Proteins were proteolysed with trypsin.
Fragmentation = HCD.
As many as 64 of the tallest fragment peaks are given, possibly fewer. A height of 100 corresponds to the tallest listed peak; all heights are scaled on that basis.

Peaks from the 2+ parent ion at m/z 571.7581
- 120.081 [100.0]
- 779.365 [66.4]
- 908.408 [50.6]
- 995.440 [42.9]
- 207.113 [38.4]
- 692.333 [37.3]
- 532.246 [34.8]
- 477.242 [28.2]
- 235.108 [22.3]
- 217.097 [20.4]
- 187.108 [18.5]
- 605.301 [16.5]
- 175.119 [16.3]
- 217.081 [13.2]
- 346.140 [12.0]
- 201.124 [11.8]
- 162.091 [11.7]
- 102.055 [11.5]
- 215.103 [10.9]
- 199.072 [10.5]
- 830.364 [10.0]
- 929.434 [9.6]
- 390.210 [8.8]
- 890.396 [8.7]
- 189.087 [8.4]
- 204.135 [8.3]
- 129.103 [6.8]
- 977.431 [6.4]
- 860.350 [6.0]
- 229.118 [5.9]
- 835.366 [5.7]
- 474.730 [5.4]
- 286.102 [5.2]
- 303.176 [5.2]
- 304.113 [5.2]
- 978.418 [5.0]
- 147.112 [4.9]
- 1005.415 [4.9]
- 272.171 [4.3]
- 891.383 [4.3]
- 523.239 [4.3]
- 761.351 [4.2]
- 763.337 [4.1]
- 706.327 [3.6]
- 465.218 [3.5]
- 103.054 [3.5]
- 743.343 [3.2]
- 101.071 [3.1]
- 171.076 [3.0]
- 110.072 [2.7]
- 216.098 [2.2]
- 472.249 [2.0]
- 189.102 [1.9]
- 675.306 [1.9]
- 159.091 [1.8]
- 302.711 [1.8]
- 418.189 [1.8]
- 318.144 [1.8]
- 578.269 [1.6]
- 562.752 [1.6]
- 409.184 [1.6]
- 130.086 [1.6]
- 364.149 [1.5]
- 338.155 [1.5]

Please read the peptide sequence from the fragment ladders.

The 2+ precursor ion, m/z 571.7581, has neutral mass 1141.502 Da.

y series (read from the C-terminus; start 19.018, water plus a proton):
y1 175.119: +156.101 = R
y2 303.176: +128.057 = Q
y3 390.210: +87.034 = S
y4 477.242: +87.032 = S
y5 605.301: +128.059 = Q
y6 692.333: +87.032 = S
y7 779.365: +87.032 = S
y8 908.408: +129.043 = maybe E
y9 995.440: +87.032 = S
Remainder from the last y ion to MH+: 147.07 = F

b series, read from the N-terminus, beginning at a proton (1.007):
b2 235.108: +234.101 = tentatively A + Y, or F + S, or H + P, order unknown
b3 364.149: +129.041 = maybe E

Reading, N- to C-terminus: FS[gap 129.041]SSQSSQR (unresolved stretches are given as masses).

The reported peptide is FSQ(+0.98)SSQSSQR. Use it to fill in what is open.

Q(+0.98) accounts for the 129.041 gap (calc. 129.043).
The peptide's calculated mass is 1141.500 Da.

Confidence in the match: 0.99
Identified fragments:
101.071 → imm. Q
120.081 → imm. F
175.119 → y1
189.087 → int. SQ(+0.98)-CO
199.072 → int. SQ(+0.98)-H2O
207.113 → a2
216.098 → int. SQ
217.081 → int. SQ(+0.98)
217.097 → b2-H2O
235.108 → b2
286.102 → int. SQ(+0.98)S-H2O
303.176 → y2
304.113 → int. SQ(+0.98)S
338.155 → y6-NH3++
346.140 → b3-H2O
364.149 → b3
390.210 → y3
477.242 → y4
562.752 → precursor-H2O++
605.301 → y5
675.306 → y6-NH3
692.333 → y6
761.351 → y7-H2O
779.365 → y7
890.396 → y8-H2O
891.383 → y8-NH3
908.408 → y8
977.431 → y9-H2O
978.418 → y9-NH3
995.440 → y9